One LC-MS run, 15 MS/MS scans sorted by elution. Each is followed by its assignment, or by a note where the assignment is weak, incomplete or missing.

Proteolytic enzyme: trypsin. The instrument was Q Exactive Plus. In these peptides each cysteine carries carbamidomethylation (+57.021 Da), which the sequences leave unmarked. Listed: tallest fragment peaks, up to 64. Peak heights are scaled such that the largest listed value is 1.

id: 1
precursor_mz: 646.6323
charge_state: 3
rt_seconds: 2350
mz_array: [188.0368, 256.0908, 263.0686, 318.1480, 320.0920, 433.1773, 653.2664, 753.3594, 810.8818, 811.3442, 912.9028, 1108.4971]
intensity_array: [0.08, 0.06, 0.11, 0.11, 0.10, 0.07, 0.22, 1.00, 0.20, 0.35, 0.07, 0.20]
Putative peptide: LGM[+15.9949]DPSGRPTVSASGCSSR
How sure: 90%
Also possible: none
Termini: one end was not made by the enzyme
Peak labels: 263.0686 (int. M[+15.9949]D), 318.1480 (b3), 320.0920 (int. GM[+15.9949]D), 433.1773 (b4), 653.2664 (y6), 753.3594 (y15^2), 810.8818 (y16^2), 811.3442 (y8), 912.9028 (y18^2), 1108.4971 (y11)

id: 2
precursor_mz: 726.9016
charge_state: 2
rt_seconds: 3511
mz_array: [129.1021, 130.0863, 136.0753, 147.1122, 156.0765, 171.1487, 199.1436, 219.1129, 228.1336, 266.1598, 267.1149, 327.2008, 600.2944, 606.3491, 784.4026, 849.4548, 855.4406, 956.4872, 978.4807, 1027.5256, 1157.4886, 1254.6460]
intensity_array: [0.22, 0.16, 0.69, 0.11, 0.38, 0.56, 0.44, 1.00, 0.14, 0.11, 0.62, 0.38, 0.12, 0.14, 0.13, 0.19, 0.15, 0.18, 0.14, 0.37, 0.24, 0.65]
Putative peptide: VVAGVATALAH[+15.9949]KYH
How sure: 70%
Also possible: none
Peak labels: 136.0753 (imm(Y)), 156.0765 (y1), 171.1487 (a2), 199.1436 (b2), 228.1336 (int. VAG), 327.2008 (b4), 600.2944 (y4), 784.4026 (y6), 855.4406 (y7), 956.4872 (y8), 1027.5256 (y9), 1254.6460 (y12)

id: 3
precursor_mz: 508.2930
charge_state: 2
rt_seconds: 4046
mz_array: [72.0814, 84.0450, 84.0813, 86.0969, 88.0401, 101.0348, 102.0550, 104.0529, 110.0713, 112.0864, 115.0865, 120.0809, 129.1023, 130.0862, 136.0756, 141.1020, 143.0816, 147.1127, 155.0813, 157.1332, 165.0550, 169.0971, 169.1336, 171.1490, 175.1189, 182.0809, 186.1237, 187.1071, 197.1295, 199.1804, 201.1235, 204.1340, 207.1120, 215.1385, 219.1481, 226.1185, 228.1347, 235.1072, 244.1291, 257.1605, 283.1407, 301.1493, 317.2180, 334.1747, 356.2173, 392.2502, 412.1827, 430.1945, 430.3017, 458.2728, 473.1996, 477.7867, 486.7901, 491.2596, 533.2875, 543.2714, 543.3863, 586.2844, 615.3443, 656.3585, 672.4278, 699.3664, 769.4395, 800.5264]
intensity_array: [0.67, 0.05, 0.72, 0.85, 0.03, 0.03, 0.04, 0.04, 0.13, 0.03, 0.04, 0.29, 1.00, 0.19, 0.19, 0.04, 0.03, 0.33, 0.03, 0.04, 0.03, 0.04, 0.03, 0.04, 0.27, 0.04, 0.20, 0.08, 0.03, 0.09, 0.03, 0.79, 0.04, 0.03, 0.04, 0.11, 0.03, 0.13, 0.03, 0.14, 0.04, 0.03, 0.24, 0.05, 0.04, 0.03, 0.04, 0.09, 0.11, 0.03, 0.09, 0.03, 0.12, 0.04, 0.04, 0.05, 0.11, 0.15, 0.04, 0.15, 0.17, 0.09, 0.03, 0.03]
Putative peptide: [+43.0058]-GDKELLIGK
How sure: 90%
Also possible: none
Peak labels: 84.0450 (imm(E-H2O)), 84.0813 (imm(K-NH3)), 86.0969 (imm(L/I)), 88.0401 (imm(D)), 101.0348 (b1), 102.0550 (imm(E)), 129.1023 (y1-H2O), 130.0862 (y1-NH3), 147.1127 (y1), 186.1237 (y2-H2O), 187.1071 (y2-NH3), 204.1340 (y2), 317.2180 (y3), 356.2173 (int. ELL), 392.2502 (y7-NH3^2), 430.3017 (y4), 473.1996 (b4), 543.3863 (y5), 586.2844 (b5), 672.4278 (y6), 699.3664 (b6), 800.5264 (y7)

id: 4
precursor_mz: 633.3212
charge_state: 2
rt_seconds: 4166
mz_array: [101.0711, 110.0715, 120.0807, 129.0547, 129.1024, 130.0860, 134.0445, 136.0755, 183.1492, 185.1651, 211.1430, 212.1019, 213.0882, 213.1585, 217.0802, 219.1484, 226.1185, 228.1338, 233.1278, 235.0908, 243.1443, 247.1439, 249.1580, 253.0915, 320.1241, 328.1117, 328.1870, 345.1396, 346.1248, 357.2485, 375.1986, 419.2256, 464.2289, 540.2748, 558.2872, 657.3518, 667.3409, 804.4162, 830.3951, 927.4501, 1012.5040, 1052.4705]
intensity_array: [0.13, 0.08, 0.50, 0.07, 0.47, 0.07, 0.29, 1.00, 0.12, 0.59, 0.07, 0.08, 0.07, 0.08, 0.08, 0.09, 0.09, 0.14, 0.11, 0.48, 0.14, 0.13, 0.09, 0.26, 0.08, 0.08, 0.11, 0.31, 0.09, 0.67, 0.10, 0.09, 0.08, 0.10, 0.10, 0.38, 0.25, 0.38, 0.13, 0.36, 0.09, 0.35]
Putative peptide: NKESVVFVQTD
How sure: 99%
Also possible: none
Termini: one end was not made by the enzyme
Peak labels: 101.0711 (imm(Q)), 120.0807 (imm(F)), 134.0445 (y1), 217.0802 (y2-H2O), 226.1185 (b2-NH3), 235.0908 (y2), 243.1443 (b2), 345.1396 (y3-H2O), 346.1248 (y3-NH3), 375.1986 (int. FVQ), 540.2748 (b5-H2O), 558.2872 (b5), 657.3518 (b6), 804.4162 (b7)

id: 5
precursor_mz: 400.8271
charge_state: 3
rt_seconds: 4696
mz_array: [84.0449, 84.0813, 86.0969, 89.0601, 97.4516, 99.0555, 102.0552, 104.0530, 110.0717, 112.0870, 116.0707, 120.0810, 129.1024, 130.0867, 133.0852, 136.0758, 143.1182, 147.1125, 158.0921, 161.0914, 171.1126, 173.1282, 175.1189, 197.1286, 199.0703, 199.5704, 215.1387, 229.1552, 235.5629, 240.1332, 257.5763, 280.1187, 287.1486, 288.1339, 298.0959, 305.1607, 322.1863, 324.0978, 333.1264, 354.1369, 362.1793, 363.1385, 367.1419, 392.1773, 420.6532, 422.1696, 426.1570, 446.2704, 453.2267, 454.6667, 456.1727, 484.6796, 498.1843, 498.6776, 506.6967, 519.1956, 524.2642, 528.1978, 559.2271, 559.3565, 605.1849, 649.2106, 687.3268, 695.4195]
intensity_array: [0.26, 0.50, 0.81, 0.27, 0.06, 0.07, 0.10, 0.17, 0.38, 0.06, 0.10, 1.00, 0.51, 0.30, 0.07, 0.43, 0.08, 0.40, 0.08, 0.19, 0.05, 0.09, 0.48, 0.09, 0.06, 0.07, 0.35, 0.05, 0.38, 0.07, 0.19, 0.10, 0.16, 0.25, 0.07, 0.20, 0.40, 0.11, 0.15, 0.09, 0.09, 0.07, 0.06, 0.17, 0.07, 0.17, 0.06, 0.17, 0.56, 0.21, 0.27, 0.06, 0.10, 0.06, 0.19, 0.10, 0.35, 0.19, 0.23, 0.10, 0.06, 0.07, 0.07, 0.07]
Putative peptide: TSTADYAMFR with a calcium ion in place of two protons (+37.947 Da); the site is not settled
How sure: 90%
Also possible: none
Peak labels: 104.0530 (imm(M)), 112.0870 (imm(R-NH3)), 120.0810 (imm(F)), 136.0758 (imm(Y)), 158.0921 (y1-NH3), 161.0914 (a2), 175.1189 (y1), 305.1607 (y2-NH3), 322.1863 (y2), 367.1419 (y9^3), 420.6532 (y6^2), 453.2267 (y3), 456.1727 (y7^2), 498.1843 (y8-NH3^2), 506.6967 (y8^2), 524.2642 (y4), 687.3268 (y5)

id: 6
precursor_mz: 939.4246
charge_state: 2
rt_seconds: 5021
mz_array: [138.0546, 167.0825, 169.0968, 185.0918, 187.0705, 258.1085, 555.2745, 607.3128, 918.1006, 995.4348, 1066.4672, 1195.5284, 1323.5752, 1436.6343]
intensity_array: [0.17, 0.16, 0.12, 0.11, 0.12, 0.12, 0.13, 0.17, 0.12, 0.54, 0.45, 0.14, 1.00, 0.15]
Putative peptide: ADAPSLGAEAGDTDMSIEK
How sure: 90%
Also possible: none
Termini: one end was not made by the enzyme
Peak labels: 167.0825 (int. PS-H2O), 169.0968 (int. AP), 185.0918 (int. PS), 187.0705 (b2), 258.1085 (b3), 555.2745 (b6), 607.3128 (y5), 995.4348 (y9), 1066.4672 (y10), 1195.5284 (y11), 1323.5752 (y13), 1436.6343 (y14)

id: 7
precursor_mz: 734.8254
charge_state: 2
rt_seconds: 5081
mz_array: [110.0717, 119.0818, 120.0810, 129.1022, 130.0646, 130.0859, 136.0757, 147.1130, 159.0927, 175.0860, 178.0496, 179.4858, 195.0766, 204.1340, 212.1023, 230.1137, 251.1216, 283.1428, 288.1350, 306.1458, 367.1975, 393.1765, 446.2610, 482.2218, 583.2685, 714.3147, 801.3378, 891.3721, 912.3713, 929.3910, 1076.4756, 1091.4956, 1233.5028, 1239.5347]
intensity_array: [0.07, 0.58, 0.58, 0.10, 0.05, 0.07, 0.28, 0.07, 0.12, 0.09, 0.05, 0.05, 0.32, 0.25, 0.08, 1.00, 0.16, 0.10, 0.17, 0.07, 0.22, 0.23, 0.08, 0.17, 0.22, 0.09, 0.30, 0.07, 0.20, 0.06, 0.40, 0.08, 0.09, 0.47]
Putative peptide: TQYFQSMTDYGK
How sure: 99%
Also possible: none
Termini: one end was not made by the enzyme
Peak labels: 120.0810 (imm(F)), 129.1022 (y1-H2O), 130.0859 (y1-NH3), 136.0757 (imm(Y)), 147.1130 (y1), 204.1340 (y2), 212.1023 (b2-H2O), 230.1137 (b2), 367.1975 (y3), 393.1765 (b3), 482.2218 (y4), 583.2685 (y5), 714.3147 (y6), 801.3378 (y7), 912.3713 (y8-NH3), 929.3910 (y8), 1076.4756 (y9), 1239.5347 (y10)

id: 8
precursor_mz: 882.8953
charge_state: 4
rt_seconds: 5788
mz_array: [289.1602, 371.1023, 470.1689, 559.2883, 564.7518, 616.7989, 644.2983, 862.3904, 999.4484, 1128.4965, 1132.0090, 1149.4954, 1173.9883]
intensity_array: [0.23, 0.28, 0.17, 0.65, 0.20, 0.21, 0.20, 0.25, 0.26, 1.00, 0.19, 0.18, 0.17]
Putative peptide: RDSIESSSHEHGTTFSYVCDDGFRIPEENR at M+1
How sure: 90%
Also possible: none
Peak labels: 289.1602 (y2), 559.2883 (y9^2), 564.7518 (b10^2), 616.7989 (y10^2), 644.2983 (y5), 862.3904 (b8), 999.4484 (b9), 1128.4965 (b10), 1132.0090 (y19^2)

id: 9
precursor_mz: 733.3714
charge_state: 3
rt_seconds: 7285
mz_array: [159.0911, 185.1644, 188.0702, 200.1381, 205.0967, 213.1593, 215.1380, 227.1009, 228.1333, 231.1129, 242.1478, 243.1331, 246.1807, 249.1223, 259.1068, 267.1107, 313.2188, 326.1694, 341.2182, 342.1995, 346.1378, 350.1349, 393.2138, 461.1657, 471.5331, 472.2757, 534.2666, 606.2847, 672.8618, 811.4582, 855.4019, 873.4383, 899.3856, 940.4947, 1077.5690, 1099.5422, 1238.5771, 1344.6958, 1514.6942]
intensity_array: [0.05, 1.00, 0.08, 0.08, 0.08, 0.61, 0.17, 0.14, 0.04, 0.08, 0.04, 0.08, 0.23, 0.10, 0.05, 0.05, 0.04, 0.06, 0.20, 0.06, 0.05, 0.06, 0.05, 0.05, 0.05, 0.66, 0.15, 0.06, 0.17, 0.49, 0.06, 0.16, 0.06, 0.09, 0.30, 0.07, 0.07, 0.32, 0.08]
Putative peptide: VLEFSDYPGIHEPLEPEVK
How sure: 90%
Also possible: none
Termini: one end was not made by the enzyme
Peak labels: 185.1644 (a2), 213.1593 (b2), 215.1380 (int. LE-CO), 227.1009 (int. EP), 243.1331 (int. LE), 246.1807 (y2), 267.1107 (int. HE), 326.1694 (int. PEV), 342.1995 (b3), 350.1349 (int. FSD), 472.2757 (y4), 534.2666 (int. PGIHE), 672.8618 (y12^2), 811.4582 (y7), 940.4947 (y8), 1077.5690 (y9), 1344.6958 (y12)

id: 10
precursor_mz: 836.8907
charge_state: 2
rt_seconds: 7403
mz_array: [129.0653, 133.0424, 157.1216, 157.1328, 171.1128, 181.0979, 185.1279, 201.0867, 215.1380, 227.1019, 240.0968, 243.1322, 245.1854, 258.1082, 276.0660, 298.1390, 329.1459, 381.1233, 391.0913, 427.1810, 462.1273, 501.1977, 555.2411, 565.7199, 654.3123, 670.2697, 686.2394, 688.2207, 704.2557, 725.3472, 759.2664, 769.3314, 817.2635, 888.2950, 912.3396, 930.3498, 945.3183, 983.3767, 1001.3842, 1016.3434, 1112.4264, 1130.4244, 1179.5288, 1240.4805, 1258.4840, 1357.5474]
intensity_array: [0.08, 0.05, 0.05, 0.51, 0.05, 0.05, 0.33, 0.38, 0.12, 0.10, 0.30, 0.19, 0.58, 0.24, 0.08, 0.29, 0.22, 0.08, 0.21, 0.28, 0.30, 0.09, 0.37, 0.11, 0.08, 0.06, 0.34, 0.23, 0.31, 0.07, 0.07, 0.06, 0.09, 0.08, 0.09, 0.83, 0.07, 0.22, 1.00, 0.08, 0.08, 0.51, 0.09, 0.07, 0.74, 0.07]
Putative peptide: ELACDDPEAEQVALL
How sure: 99%
Also possible: none
Termini: one end was not made by the enzyme
Peak labels: 133.0424 (imm(C(cam))), 157.1328 (int. LA-CO), 171.1128 (int. VA), 185.1279 (int. LA), 201.0867 (int. EA), 215.1380 (a2), 227.1019 (int. PE), 240.0968 (int. EQ-H2O), 243.1322 (b2), 245.1854 (y2), 258.1082 (int. EQ), 276.0660 (int. CD), 298.1390 (int. PEA), 329.1459 (int. AEQ), 391.0913 (int. CDD), 427.1810 (int. PEAE), 462.1273 (int. ACDD), 555.2411 (int. PEAEQ), 686.2394 (b6-H2O), 704.2557 (b6), 912.3396 (b8-H2O), 930.3498 (b8), 983.3767 (b9-H2O), 1001.3842 (b9), 1112.4264 (b10-H2O), 1130.4244 (b10), 1240.4805 (b11-H2O), 1258.4840 (b11), 1357.5474 (b12)

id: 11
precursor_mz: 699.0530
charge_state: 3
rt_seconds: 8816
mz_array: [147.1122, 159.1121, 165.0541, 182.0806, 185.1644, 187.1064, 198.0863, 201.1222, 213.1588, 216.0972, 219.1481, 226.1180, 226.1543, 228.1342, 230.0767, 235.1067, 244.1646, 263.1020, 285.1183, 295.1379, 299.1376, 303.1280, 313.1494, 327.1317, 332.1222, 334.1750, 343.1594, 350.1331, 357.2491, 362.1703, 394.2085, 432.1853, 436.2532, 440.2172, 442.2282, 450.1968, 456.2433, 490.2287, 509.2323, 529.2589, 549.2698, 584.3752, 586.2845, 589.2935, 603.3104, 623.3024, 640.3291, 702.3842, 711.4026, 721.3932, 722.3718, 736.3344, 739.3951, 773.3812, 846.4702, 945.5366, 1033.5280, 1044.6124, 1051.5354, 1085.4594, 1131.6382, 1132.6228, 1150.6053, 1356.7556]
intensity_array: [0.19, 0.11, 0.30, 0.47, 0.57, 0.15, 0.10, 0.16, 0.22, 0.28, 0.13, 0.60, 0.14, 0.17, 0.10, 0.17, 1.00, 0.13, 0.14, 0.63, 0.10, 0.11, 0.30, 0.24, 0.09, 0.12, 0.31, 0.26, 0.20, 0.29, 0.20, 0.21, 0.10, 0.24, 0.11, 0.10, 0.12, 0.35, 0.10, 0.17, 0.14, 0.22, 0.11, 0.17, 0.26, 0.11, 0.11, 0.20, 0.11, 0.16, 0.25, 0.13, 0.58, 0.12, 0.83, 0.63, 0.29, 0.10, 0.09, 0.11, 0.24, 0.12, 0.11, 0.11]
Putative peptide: LVNN[+0.9840]SPLPQSVVFDVQIPK
How sure: 65%
Also possible: LVN[+0.9840]NSPLPQSVVFDVQIPK (35%)
Peak labels (first sequence): 147.1122 (y1), 159.1121 (int. SV-CO), 185.1644 (a2), 187.1064 (int. SV), 198.0863 (int. QS-H2O), 213.1588 (b2), 216.0972 (int. QS), 226.1180 (int. PQ), 226.1543 (y2-H2O), 228.1342 (int. VQ), 230.0767 (int. NN[+0.9840]), 235.1067 (int. FD-CO), 244.1646 (y2), 263.1020 (int. FD), 295.1379 (int. PQS-H2O), 313.1494 (int. PQS), 343.1594 (int. DVQ), 357.2491 (y3), 362.1703 (int. VFD), 436.2532 (int. PLPQ), 442.2282 (b4), 456.2433 (int. DVQI), 490.2287 (int. FDVQ), 529.2589 (b5), 584.3752 (y5), 711.4026 (a7), 722.3718 (b7-NH3), 739.3951 (b7), 846.4702 (y7), 945.5366 (y8), 1033.5280 (b10-H2O), 1044.6124 (y9), 1051.5354 (b10), 1131.6382 (y10), 1150.6053 (b11), 1356.7556 (y12)

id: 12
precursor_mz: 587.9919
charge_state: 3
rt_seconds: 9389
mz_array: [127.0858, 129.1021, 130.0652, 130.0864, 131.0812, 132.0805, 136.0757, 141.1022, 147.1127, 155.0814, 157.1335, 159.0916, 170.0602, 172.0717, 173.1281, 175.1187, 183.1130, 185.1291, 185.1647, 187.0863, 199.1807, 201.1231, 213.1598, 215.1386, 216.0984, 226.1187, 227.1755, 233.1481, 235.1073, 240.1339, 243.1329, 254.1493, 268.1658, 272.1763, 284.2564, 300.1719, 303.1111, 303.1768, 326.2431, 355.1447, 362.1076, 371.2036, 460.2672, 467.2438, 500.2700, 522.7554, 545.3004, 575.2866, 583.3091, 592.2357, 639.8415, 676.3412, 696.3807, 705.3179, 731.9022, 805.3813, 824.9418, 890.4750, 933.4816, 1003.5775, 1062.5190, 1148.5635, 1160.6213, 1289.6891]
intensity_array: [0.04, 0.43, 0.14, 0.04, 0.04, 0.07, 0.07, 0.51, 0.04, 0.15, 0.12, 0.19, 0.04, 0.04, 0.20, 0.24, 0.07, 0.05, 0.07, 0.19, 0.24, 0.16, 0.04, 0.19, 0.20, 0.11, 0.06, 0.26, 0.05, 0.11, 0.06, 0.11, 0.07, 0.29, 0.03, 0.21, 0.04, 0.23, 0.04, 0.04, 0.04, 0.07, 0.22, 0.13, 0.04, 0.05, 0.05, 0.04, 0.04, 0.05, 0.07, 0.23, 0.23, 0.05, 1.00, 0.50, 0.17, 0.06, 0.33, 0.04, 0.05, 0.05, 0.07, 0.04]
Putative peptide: LWALLTIQQQLEQR + a sodium ion in place of a proton (+21.982 Da) (site open)
How sure: 90%
Also possible: none
Peak labels: 159.0916 (imm(W)), 175.1187 (y1), 272.1763 (a2), 300.1719 (b2), 303.1768 (y2), 371.2036 (b3), 639.8415 (y10^2), 696.3807 (y11^2), 731.9022 (y12^2), 824.9418 (y13^2), 1148.5635 (y9-NH3)

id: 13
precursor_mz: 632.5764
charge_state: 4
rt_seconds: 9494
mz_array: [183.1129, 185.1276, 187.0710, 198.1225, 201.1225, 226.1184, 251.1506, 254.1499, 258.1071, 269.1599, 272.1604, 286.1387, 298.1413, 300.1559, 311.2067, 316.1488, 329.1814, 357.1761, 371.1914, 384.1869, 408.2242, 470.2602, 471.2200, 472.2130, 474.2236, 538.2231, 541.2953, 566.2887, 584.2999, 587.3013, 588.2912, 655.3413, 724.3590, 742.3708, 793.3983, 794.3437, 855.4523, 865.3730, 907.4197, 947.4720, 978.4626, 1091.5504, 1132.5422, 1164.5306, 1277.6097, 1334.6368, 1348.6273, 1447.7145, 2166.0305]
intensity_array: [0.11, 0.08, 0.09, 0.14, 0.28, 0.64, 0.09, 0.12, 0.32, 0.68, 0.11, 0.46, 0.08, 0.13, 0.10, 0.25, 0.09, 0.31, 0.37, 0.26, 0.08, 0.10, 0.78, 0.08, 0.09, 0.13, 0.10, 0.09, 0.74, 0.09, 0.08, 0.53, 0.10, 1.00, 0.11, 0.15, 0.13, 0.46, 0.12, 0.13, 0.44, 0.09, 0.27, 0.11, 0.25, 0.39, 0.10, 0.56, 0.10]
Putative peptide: VADALANAAGHLDDLPGALSALSDLH
How sure: 99%
Also possible: none
Termini: one end was not made by the enzyme
Peak labels: 183.1129 (int. LS-H2O), 185.1276 (int. AL), 187.0710 (int. AD), 201.1225 (int. LS), 226.1184 (int. PGA), 251.1506 (y2-H2O), 254.1499 (int. ALS-H2O), 258.1071 (int. ADA), 269.1599 (y2), 272.1604 (int. ALS), 286.1387 (b3), 298.1413 (int. LSD-H2O), 300.1559 (int. DAL), 316.1488 (int. LSD), 329.1814 (a4), 357.1761 (b4), 371.1914 (int. ADAL), 384.1869 (y3), 470.2602 (b5), 471.2200 (y4), 541.2953 (b6), 566.2887 (y5-H2O), 584.2999 (y5), 655.3413 (b7), 724.3590 (b15^2), 742.3708 (y7), 855.4523 (y8), 1334.6368 (b14), 1447.7145 (b15)

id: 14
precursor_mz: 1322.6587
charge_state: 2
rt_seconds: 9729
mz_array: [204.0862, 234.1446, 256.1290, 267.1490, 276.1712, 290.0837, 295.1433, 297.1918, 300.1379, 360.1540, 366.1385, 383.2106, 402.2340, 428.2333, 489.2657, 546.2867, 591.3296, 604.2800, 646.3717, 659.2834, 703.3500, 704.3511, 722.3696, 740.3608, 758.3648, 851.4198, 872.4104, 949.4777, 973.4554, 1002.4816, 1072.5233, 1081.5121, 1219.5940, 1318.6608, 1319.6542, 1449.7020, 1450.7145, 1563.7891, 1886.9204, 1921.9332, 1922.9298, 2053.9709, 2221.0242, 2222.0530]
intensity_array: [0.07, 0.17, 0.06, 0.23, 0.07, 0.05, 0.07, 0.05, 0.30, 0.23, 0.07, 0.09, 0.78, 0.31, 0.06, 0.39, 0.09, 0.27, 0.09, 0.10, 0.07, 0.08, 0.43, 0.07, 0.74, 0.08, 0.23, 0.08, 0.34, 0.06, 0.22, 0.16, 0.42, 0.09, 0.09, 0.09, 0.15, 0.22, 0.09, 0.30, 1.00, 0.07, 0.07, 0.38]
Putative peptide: FFKPAMPFDLMVFVTNPDGSPASK at M+1
How sure: 99%
Also possible: none
Peak labels: 234.1446 (y2), 256.1290 (int. SPA), 267.1490 (a2), 276.1712 (int. FK), 295.1433 (b2), 297.1918 (int. KPA), 300.1379 (int. PAM), 360.1540 (int. PFD), 402.2340 (y4), 428.2333 (int. KPAM), 489.2657 (y5), 546.2867 (y6), 591.3296 (b5), 604.2800 (int. PFDLM), 659.2834 (int. PAMPFD), 703.3500 (int. PFDLMV), 704.3511 (b6-H2O), 722.3696 (b6), 740.3608 (y8-H2O), 758.3648 (y8), 872.4104 (y9), 973.4554 (y10), 1072.5233 (y11), 1081.5121 (b9), 1219.5940 (y12), 1318.6608 (y13), 1319.6542 (y13+i), 1449.7020 (y14), 1450.7145 (y14+i), 1921.9332 (y18), 1922.9298 (y18+i)

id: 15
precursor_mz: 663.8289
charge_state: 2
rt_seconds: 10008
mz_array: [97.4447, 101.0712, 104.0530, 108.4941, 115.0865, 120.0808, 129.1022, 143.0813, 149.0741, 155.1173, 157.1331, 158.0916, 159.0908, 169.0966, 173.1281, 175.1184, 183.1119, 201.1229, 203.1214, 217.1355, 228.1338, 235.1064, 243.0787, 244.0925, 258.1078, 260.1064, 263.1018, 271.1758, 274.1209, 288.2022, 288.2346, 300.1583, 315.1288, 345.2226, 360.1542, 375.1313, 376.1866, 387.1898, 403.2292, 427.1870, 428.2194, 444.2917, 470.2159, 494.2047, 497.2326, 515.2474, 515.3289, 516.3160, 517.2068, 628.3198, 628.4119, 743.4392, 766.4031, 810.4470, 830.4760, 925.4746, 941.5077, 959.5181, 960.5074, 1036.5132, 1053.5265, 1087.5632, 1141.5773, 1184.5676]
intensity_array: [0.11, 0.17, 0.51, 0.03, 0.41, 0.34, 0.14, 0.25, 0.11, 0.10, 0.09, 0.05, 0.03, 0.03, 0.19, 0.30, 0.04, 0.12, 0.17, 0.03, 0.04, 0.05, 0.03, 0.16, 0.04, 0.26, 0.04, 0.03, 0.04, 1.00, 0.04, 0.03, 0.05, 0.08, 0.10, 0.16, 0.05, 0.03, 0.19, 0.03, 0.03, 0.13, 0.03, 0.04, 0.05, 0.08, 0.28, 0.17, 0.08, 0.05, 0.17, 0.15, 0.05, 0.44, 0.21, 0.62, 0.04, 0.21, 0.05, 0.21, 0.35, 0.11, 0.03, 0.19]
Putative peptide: [+43.0058]-VMQDFFIDLR
How sure: 90%
Also possible: none
Peak labels: 101.0712 (imm(Q)), 104.0530 (imm(M)), 115.0865 (a1), 120.0808 (imm(F)), 143.0813 (b1), 158.0916 (y1-NH3), 175.1184 (y1), 235.1064 (int. DF-CO), 244.0925 (int. QD), 260.1064 (int. MQ), 263.1018 (int. DF), 271.1758 (y2-NH3), 274.1209 (b2), 288.2022 (y2), 375.1313 (int. MQD), 376.1866 (int. FID), 403.2292 (y3), 516.3160 (y4), 517.2068 (b4), 810.4470 (y6), 925.4746 (y7), 1036.5132 (y8-NH3), 1053.5265 (y8), 1184.5676 (y9)